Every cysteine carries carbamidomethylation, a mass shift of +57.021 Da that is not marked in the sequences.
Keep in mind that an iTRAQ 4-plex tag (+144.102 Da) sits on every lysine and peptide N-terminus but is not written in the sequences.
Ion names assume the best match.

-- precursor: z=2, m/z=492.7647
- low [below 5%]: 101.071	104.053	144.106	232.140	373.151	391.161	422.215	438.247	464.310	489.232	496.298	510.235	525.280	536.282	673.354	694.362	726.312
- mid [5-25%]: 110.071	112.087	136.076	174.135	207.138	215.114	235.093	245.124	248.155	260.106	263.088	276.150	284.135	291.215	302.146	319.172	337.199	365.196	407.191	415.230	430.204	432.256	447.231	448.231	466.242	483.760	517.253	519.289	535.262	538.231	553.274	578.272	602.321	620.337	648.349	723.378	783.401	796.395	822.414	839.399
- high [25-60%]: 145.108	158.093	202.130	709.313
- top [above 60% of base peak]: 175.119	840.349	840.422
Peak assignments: 175.119 = y1 | 158.093 = y1-17 | 145.108 = cleaved tag | 202.130 = b1 | 620.337 = y6 | 783.401 = y7 | 302.146 = y3-17 | 519.289 = y5 | 535.262 = b4-18 | 553.274 = b4 | 174.135 = a1 | 337.199 = a2 | 319.172 = y3 | 365.196 = b2 | 448.231 = b3-18 | 112.087 = immonium R-17 | 245.124 = y2-17 | 483.760 = precursor-18^2 | 432.256 = y4 | 466.242 = b3 | 723.378 = b6 | 648.349 = b5-18 | 602.321 = y6-18 | 136.076 = immonium Y | 415.230 = y4-17 | 438.247 = a3 | 525.280 = a4
Sequence: GYTSLGSR
Reliability: 99%
Chemical formula: C39[13C]3H69N12[15N]O14; Theoretical neutral mass: 983.5158 Da; Mass error: -1.0 ppm; Bond coverage: 7 of 7; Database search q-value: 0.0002; Protein match: FAD synthase (Flad1, Q8R123); Neutral mass: 983.515 Da; Order taken from the database: none

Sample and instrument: The biological source of the sample is Mus musculus. Sample details: material: sperm; itraq mix: Cmtm4 knockout and wild type. Proteolysis was carried out with trypsin. MS used: Q Exactive.